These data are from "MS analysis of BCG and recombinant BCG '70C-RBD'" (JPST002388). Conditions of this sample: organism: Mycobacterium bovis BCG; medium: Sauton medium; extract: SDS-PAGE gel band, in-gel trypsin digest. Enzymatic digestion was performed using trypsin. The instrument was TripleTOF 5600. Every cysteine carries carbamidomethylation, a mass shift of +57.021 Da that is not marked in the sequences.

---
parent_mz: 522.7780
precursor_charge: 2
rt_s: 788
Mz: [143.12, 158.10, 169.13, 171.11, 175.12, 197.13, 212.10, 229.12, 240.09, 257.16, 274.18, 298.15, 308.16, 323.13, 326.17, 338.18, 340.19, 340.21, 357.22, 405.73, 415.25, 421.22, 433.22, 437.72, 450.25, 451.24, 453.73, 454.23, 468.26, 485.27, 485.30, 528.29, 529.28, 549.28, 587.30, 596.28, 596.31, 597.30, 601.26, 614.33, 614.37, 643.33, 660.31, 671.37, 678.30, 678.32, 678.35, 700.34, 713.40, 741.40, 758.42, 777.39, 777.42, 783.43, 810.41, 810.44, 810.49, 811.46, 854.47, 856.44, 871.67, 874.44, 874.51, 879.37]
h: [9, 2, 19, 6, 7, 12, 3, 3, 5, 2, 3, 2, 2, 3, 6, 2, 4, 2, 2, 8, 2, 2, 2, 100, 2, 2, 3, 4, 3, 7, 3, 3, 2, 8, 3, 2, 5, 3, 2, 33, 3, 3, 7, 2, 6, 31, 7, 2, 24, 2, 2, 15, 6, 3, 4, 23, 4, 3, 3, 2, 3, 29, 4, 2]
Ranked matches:
#1 AVPVEQM[Oxidation]VR (confident)
Mods: oxidation on M7 | Error: -1.8 ppm | Intensity explained: 70% | Cleavages seen: 7 of 8 | Measured neutral mass: 1043.541 Da
Annotated peaks: 175.12 = y1 +R | 274.18 = y2 +V | 421.22 = y3 +M[Oxidation] | 549.28 = y4 +Q | 678.32 = y5 +E | 777.39 = y6 +V | 874.44 = y7 +P | 437.72 = y7^2 | 171.11 = b2 +AV | 257.16 = y2-NH3 | 614.33 = y5-CH4SO | 660.31 = y5-H2O | 713.40 = y6-CH4SO | 810.44 = y7-CH4SO | 856.44 = y7-H2O | 405.73 = y7-CH4SO^2 | 143.12 = a2 | 197.13 = internal-VP | 229.12 = internal-VE | 308.16 = internal-PVE-H2O | 326.17 = internal-PVE | 454.23 = internal-PVEQ | 700.34 = internal-PVEQM[Oxidation]V